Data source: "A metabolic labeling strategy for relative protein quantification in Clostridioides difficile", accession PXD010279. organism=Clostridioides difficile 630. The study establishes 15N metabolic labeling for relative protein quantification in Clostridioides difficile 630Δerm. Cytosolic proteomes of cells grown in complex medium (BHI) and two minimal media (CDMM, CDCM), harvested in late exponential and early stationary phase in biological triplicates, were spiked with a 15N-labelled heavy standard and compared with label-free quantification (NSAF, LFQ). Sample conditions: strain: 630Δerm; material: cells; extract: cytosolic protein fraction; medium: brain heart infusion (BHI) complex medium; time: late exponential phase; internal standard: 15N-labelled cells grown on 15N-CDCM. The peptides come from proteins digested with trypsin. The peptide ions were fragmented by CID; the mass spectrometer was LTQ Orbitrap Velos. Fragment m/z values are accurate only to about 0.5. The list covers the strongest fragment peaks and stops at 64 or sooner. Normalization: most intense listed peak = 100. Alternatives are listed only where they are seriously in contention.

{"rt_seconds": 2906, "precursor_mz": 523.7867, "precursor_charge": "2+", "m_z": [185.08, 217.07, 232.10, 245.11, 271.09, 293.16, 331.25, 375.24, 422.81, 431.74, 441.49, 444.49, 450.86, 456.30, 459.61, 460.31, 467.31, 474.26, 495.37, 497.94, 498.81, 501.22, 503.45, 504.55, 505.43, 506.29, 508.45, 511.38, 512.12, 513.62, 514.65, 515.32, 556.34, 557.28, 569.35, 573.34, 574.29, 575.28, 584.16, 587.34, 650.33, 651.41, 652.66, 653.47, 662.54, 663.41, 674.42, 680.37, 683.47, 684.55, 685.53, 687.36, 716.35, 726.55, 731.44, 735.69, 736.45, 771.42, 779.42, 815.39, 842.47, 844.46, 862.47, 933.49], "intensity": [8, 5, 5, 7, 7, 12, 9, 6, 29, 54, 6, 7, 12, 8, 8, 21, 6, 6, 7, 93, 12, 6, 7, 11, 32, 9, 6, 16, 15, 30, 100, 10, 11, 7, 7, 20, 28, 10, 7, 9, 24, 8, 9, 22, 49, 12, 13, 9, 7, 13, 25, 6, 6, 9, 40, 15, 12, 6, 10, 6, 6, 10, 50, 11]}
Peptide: IAMGTLEVGR [almost certain, 99%]
Precursor error: -0.2 ppm
Matched intensity: 38%
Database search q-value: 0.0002
Protein: Acyl-CoA dehydrogenase, short-chain specific (acdB, Q188I5)
Location: 232-241
Organism: Clostridioides difficile
Order not shown by the fragments: G9-R10
Annotated peaks: 185.08 b2+, 232.10 y2+, 331.25 y3+, 431.74 y8++, 456.30 b5-H2O+, 460.31 y4+, 467.31 y9++, 474.26 b5+, 514.65 p-H2O++, 556.34 y5-NH3+, 569.35 b6-H2O+, 573.34 y5+, 587.34 b6+, 674.42 y6+, 716.35 b7+, 731.44 y7+, 815.39 b8+, 844.46 y8-H2O+ or a9+, 862.47 y8+, 933.49 y9+